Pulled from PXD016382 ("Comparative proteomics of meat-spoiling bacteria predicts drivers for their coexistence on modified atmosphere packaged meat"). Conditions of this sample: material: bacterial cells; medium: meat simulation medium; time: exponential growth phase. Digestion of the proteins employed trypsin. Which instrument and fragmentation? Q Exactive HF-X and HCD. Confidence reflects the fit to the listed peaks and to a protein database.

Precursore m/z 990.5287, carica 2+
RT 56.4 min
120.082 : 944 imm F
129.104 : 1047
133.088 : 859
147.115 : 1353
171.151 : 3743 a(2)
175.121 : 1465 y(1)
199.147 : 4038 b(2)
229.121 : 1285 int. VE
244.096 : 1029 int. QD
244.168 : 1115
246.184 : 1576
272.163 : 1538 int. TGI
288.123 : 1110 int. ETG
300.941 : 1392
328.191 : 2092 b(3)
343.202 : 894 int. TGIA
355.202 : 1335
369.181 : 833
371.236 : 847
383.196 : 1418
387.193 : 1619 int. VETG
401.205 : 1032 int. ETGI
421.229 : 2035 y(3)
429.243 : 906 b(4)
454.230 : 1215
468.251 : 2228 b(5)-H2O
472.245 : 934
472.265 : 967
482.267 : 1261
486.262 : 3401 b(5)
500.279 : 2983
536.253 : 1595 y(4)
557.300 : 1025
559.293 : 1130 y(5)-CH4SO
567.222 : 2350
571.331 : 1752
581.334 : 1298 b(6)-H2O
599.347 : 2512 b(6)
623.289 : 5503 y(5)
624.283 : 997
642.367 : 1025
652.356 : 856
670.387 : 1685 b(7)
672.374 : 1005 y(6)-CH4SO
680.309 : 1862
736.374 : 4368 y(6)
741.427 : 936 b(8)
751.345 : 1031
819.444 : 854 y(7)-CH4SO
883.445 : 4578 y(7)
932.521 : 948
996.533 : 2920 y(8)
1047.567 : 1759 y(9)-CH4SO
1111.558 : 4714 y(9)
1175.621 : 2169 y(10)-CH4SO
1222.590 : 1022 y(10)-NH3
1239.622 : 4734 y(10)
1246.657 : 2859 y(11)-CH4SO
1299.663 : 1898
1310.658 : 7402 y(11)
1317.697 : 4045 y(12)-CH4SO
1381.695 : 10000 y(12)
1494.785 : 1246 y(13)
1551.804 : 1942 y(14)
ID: VVETGIAAQDLFLSDM(ox)VR, 0.90
Mods: oxidation on M16; Molecular formula: C86H142N22O29S; Share of listed intensity explained: 75%; Bonds covered: 15 of 17; Protein: Triosephosphate isomerase (tpiA, A0AB35G0L4); Location: 42-59; Species: Leuconostoc gelidum; Measured neutral mass: 1979.043 Da; Residues whose order the peaks leave open: M16-V17